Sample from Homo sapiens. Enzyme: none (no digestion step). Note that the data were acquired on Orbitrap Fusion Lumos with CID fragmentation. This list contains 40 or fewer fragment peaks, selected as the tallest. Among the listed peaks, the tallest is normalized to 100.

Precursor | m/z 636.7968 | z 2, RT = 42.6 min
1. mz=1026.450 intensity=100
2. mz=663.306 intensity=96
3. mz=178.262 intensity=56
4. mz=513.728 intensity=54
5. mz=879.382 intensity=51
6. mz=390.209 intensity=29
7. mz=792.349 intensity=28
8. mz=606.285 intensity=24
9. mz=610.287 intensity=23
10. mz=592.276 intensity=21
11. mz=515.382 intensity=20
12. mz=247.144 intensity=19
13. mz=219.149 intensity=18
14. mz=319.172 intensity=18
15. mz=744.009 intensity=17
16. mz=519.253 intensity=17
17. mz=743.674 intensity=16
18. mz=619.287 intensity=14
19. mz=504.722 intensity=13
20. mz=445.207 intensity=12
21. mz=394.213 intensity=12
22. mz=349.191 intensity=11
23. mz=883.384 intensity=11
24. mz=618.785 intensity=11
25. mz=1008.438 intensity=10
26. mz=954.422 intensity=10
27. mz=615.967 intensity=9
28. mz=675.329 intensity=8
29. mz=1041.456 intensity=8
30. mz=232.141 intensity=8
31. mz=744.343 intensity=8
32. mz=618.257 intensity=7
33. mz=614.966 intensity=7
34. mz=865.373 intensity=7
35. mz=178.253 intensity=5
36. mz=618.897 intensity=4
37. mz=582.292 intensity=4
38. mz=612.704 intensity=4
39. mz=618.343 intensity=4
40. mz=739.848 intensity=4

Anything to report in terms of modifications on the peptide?
No, none.

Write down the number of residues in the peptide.
It has 12 residues.

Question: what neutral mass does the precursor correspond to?
1271.579 Da, obtained as 2 × (m/z − 1.00728).

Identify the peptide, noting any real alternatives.
  FVFSEGSEASGR (confident)

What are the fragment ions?
a2+ 219.15 | y2+ 232.14 | b2+ 247.14 | y3+ 319.17 | y4+ 390.21 | b3+ 394.21 | y10-H2O++ 504.72 | y10++ 513.73 | y5+ 519.25 | a5+ 582.29 | b5-H2O+ 592.28 | y6+ 606.29 | b5+ 610.29 | y7+ 663.31 | y8+ 792.35 | b8-H2O+ 865.37 | y9+ 879.38 | b8+ 883.38 | b9+ 954.42 | y10-H2O+ 1008.44 | y10+ 1026.45 | b10+ 1041.46